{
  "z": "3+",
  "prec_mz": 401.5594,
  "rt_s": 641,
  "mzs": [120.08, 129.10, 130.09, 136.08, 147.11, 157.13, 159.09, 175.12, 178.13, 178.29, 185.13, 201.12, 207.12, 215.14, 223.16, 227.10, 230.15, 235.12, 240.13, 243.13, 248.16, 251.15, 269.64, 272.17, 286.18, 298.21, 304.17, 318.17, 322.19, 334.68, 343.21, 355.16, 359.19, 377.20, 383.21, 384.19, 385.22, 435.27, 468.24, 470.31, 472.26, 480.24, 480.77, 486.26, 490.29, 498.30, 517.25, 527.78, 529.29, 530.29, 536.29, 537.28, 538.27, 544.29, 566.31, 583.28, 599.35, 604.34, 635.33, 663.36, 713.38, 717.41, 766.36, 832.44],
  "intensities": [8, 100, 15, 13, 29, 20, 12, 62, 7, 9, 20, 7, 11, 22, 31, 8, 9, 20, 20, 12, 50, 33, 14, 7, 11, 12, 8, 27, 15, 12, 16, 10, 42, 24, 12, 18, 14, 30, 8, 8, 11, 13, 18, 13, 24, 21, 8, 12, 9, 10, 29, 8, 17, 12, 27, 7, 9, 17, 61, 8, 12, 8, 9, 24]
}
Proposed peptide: LEKDLNIETK
ID confidence: high
Other candidates: -
PTMs: none | Calculated monoisotopic mass: 1201.6554 Da | Precursor error: +0.8 ppm | Explained intensity: 42% | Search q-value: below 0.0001 | Protein: Tudor domain-containing protein 6 (Tdrd6, P61407) | Protein's organism: Mus musculus | Precursor neutral mass: 1201.656 Da | Order not fixed by the main ion series: L1-E2
Assignments:
129.10,y1-H2O+
130.09,y1-NH3+
147.11,y1+
215.14,a2+
230.15,y2-H2O+
235.12,b4-NH3++
243.13,b2+
248.16,y2+
359.19,y3-H2O+
377.20,y3+
468.24,b4-H2O+
472.26,y8-NH3++
480.77,y8++
486.26,b4+
490.29,y4+
536.29,y9-H2O++
599.35,b5+
604.34,y5+
713.38,b6+
717.41,y6+
832.44,y7+
Probable second peptide in the scan: HLALMPHPER (3+, m/z 400.88): y1+ 175.12, b2+ 251.15, b3+ 322.19, b4+ 435.27, b5+ 566.31, y5+ 635.33, b6+ 663.36, y6+ 766.36

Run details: Source organism: Mus musculus. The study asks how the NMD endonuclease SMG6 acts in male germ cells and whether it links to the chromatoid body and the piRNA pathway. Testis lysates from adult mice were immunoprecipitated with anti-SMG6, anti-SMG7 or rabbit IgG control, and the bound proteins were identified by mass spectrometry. Protease: trypsin. Fragmentation: HCD; instrument: LTQ Orbitrap Elite.